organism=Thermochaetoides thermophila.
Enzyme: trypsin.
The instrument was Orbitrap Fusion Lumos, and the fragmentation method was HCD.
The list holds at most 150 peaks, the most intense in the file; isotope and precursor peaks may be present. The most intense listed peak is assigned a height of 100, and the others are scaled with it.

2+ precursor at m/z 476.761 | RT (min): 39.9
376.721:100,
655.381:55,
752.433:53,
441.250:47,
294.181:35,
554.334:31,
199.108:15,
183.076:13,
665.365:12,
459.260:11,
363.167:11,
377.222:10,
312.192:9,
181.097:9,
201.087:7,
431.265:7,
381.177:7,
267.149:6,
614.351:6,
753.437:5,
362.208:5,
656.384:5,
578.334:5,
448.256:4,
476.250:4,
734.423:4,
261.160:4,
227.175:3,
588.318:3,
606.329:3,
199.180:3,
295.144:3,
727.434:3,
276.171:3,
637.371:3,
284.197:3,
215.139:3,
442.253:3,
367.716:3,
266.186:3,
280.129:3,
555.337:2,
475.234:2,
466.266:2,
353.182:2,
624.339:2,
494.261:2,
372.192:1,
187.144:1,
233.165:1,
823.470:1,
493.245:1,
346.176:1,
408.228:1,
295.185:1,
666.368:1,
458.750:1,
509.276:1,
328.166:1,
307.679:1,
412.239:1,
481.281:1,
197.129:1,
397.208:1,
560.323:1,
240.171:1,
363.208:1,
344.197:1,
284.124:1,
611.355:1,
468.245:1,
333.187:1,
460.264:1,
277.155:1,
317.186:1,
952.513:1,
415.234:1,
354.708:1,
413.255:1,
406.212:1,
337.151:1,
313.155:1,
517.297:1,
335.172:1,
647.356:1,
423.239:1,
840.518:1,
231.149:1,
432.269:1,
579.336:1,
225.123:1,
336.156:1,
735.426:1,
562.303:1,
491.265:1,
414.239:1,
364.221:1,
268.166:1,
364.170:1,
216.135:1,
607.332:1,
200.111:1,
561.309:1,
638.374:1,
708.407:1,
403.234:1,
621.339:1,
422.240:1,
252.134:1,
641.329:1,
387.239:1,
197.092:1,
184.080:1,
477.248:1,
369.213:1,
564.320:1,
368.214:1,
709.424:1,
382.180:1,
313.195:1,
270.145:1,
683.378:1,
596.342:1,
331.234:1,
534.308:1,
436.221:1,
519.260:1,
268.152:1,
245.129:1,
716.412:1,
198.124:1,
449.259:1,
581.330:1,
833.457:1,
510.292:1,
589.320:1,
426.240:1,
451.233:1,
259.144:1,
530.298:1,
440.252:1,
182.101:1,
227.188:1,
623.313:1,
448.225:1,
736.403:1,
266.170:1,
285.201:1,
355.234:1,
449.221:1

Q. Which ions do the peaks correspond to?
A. 181.097: int(PT-H2O), 182.101: int(PT-H2O) isotope, 183.076: b(2)-H2O, 184.080: b(2)-H2O isotope, 187.144: int(TI-CO), 197.129: int(TI-H2O), 199.108: int(PT), 200.111: int(PT) isotope, 201.087: b(2), 215.139: int(TI), 233.165: int(IF-CO), 261.160: int(IF), 267.149: int(FF-CO), 268.152: int(FF-CO) isotope, 270.145: a(3), 276.171: y(2)-H2O, 277.155: y(2)-NH3, 280.129: b(3)-H2O, 294.181: y(2), 295.144: int(FF), 295.185: y(2) isotope, 312.192: int(PTI), 313.195: int(PTI) isotope, 344.197: int(TIF-H2O), 362.208: int(TIF), 363.208: int(TIF) isotope, 367.716: y(6)-H2O++, 368.214: y(6)-H2O++ isotope, 376.721: y(6)++, 377.222: y(6)++ isotope, 381.177: b(4)-H2O, 382.180: b(4)-H2O isotope, 403.234: y(7)-H2O++, 408.228: int(IFF), 412.239: y(7)++, 423.239: y(3)-H2O, 441.250: y(3), 442.253: y(3) isotope, 459.260: int(PTIF), 460.264: int(PTIF) isotope, 468.245: parent-NH3++, 494.261: b(5)-H2O, 509.276: int(TIFF), 554.334: y(4), 555.337: y(4) isotope, 606.329: int(PTIFF), 607.332: int(PTIFF) isotope, 637.371: y(5)-H2O, 638.374: y(5)-H2O isotope, 641.329: b(6)-H2O, 655.381: y(5), 656.384: y(5) isotope, 734.423: y(6)-H2O, 735.426: y(6)-H2O isotope, 752.433: y(6), 753.437: y(6) isotope, 823.470: y(7), 952.513: parent

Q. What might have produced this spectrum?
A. {"EAPTIFFK": "85%", "EAPTLFFK": "15%"}

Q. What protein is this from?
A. D-lactate dehydrogenase (cytochrome) (CTHT_0073400, G0SHU4, Chaetomium thermophilum), residues 413 to 420; it is shared, with other genes numbering 1.

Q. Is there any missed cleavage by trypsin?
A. No, none.

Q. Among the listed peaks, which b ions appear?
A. b2.